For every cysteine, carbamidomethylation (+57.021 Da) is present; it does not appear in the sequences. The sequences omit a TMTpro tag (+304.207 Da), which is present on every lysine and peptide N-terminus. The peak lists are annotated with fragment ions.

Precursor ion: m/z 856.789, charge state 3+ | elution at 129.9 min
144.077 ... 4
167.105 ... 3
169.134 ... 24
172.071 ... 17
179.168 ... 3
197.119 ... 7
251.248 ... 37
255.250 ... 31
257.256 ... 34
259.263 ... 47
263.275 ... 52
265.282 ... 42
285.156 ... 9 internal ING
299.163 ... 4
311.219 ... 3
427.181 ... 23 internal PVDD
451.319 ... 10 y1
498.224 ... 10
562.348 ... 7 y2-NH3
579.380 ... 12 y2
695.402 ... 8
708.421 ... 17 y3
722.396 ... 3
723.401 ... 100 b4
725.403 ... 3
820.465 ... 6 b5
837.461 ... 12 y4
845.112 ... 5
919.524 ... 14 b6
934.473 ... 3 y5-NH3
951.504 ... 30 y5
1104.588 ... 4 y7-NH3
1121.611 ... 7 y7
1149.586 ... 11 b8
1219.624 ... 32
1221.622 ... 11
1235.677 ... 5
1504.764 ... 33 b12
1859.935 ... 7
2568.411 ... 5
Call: SSMLPVDDAINGLNEEQK
P(correct): 99%
Formula: C97[13C]14H184N24[15N]4O38S; Matched intensity: 43%; Source protein: Isovaleryl-CoA dehydrogenase, mitochondrial (Ivd, A0A9J7G720); Protein's organism: Cricetulus griseus; Order taken from the database: S1-L4, A9-N11

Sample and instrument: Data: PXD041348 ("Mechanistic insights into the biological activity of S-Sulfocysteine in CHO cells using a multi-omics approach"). Organism of origin: Cricetulus griseus. Proteolysis was carried out with trypsin. Analysis was carried out on timsTOF Pro.